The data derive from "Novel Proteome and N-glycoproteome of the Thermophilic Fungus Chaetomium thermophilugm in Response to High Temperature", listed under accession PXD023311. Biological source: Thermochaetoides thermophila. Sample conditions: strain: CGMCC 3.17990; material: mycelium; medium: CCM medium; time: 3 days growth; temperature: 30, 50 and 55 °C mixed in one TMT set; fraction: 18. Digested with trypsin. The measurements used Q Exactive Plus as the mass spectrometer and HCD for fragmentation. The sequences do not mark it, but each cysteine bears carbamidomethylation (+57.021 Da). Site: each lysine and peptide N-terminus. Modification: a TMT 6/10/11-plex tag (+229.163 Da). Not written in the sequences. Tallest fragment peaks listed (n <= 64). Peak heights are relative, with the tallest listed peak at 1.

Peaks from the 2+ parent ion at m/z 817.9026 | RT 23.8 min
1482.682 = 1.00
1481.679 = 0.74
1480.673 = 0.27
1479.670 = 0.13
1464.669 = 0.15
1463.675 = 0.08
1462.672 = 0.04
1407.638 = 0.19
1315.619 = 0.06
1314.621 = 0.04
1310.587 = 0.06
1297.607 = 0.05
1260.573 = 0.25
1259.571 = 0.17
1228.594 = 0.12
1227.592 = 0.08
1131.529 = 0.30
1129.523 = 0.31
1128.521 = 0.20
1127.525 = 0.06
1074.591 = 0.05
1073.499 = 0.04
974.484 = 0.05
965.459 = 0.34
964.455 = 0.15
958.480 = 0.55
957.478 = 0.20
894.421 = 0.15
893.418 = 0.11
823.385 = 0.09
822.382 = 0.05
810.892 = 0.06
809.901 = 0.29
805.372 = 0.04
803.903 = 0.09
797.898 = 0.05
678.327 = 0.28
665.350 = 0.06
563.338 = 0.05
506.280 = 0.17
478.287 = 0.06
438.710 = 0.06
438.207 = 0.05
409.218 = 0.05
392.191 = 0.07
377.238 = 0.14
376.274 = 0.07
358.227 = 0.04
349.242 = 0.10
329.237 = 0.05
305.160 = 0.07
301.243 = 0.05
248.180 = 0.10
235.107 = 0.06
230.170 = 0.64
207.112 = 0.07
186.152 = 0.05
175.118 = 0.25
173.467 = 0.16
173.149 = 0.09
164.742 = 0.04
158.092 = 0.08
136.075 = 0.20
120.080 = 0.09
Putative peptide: FEGDGSAAYVSFR (99%)
Theoretical neutral mass: 1633.7939 Da
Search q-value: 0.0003
Protein's organism: Chaetomium thermophilum
Order taken from the database: G3-D4, G5-S6, S11-F12
Assigned peaks:
- 230.17: tag ion
- 1129.52: y_11
- 678.33: b_4
- 175.12: y_1
- 957.48: y_9
- 136.08: Y immonium
- 506.28: b_2
- 964.46: b_8
- 377.24: b_1
- 893.42: b_7
- 349.24: a_1
- 120.08: F immonium
- 158.09: y_1-NH3
- 392.19: y_3-NH3
- 305.16: y_2-NH3
- 478.29: a_2
- 1127.53: b_9
- 409.22: y_3
- 822.38: b_6